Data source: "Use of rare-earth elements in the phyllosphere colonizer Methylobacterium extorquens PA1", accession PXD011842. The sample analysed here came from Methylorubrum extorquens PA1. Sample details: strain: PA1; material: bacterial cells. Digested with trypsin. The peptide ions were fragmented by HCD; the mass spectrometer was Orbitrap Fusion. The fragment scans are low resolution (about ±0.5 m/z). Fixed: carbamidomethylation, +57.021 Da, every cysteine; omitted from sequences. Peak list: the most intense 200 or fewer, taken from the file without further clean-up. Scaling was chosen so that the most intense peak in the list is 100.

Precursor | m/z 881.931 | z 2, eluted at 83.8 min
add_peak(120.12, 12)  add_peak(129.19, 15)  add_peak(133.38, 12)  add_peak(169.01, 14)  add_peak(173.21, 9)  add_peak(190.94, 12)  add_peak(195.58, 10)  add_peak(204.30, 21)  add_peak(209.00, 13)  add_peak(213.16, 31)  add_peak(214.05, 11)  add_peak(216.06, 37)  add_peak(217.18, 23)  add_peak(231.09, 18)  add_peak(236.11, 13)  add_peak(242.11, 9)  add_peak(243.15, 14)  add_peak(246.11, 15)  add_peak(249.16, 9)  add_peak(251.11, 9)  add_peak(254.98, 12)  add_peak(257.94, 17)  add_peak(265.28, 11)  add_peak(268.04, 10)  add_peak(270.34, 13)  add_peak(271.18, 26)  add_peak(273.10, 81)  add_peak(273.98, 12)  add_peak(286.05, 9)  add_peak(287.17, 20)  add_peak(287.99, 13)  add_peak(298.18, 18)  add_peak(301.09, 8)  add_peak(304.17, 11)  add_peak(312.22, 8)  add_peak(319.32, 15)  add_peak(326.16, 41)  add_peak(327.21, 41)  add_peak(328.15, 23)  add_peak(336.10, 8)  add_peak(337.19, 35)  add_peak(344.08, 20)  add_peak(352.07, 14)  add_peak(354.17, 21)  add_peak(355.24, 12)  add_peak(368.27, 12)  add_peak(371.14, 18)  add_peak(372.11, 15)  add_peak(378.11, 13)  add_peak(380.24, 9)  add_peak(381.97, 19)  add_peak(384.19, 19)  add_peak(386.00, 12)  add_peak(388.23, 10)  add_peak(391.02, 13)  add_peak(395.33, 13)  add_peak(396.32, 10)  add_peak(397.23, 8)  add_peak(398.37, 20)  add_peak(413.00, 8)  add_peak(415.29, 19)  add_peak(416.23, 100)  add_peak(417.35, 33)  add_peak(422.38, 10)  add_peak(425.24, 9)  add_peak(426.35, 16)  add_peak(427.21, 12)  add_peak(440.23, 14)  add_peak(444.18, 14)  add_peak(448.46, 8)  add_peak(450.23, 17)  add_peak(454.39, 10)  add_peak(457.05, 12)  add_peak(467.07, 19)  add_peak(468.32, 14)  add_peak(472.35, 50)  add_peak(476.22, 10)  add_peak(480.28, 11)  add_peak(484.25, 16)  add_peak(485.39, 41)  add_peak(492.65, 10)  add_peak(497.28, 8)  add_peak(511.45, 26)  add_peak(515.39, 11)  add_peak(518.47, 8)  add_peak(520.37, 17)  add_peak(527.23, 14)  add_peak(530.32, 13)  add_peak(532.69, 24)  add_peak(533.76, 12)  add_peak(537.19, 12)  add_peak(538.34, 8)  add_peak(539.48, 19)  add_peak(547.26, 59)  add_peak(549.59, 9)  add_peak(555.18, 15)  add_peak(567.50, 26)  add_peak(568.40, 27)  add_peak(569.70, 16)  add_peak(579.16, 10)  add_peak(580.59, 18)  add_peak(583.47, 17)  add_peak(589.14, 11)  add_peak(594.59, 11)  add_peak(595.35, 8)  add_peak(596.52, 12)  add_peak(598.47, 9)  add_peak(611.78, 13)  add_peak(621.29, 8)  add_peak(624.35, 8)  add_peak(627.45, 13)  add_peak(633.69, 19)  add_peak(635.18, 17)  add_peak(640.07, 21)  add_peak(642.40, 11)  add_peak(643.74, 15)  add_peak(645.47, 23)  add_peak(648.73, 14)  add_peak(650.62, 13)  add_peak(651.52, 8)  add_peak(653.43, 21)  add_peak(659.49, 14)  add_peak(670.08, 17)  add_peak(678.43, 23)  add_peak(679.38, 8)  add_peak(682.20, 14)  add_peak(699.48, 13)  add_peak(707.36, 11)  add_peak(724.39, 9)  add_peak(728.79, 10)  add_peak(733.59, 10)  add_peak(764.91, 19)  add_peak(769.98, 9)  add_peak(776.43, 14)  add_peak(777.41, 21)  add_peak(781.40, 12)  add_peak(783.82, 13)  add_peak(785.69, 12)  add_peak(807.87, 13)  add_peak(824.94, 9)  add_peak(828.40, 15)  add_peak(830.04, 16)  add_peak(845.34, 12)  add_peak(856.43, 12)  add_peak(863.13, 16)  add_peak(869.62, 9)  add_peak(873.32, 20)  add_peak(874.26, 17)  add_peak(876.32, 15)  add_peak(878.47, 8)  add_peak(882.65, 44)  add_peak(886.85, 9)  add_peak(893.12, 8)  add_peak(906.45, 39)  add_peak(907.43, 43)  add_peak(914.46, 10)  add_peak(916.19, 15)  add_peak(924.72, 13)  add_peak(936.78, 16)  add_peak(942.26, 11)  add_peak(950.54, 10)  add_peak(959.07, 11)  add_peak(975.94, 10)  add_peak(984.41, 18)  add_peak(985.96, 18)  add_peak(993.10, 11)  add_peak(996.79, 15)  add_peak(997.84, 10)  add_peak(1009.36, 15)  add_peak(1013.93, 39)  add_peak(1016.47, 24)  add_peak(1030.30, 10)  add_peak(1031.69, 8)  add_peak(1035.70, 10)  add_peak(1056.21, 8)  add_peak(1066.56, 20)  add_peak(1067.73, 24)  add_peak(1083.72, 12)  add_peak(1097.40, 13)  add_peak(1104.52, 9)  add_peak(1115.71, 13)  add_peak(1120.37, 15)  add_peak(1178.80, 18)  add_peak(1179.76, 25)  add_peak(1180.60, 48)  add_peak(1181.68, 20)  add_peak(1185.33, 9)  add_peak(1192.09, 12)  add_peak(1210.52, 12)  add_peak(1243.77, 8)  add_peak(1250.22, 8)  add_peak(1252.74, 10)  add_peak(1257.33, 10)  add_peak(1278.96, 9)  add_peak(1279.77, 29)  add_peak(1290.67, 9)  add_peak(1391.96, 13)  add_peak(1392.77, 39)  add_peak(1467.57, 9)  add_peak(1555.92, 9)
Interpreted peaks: y4 at 416.23; y5 +M at 547.26; y7 +VM at 777.41; y8 +E at 906.45; b2 +TN at 216.06; b3 +G at 273.10; b5 +VL at 485.39; y3-H2O at 301.09; b4-H2O at 354.17; b5-NH3 at 468.32; y4 iso1 at 417.35
Candidate peptides: {"TNGVLVLCEVMMPDGK": "confident, 99%"}
Formula: C74H127N19O24S3
Calculated monoisotopic mass: 1761.8463 Da
Share of listed intensity explained: 14%
Order taken from the database: T1-N2, V4-L5, V6-C8, V10-M11, P13-K16